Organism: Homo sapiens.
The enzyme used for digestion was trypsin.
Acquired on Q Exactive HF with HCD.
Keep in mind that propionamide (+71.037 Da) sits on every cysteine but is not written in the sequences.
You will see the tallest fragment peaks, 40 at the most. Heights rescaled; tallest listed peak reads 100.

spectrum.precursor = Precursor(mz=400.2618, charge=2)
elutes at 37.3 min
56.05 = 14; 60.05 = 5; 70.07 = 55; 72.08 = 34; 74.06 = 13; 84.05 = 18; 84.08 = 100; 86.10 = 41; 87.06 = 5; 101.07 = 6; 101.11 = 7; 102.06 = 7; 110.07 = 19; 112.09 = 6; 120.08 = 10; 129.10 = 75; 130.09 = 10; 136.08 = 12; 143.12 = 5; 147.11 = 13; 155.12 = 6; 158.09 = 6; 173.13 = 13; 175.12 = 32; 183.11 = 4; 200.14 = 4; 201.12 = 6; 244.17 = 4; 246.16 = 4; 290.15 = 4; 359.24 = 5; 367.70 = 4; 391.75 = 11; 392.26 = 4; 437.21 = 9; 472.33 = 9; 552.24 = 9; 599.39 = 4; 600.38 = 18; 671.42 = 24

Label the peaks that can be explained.
immonium Q-NH3 at 84.05, immonium K-NH3 at 84.08, immonium L/I at 86.10, immonium Q at 101.07, a(1) at 101.11, immonium R-NH3 at 112.09, y(1)-NH3 at 158.09, y(1) at 175.12, b(2)-NH3 at 183.11, b(2) at 200.14, y(2) at 246.16, y(3) at 359.24, prec-NH3²⁺ at 391.75, y(4) at 472.33, y(5) at 600.38, y(6) at 671.42

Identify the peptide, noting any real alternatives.
KAQLLAR (prob. 99%)

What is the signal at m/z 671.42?
The peak at m/z 671.42 comes from y(6), that is, the last 6 residues (AQLLAR), charge 1+.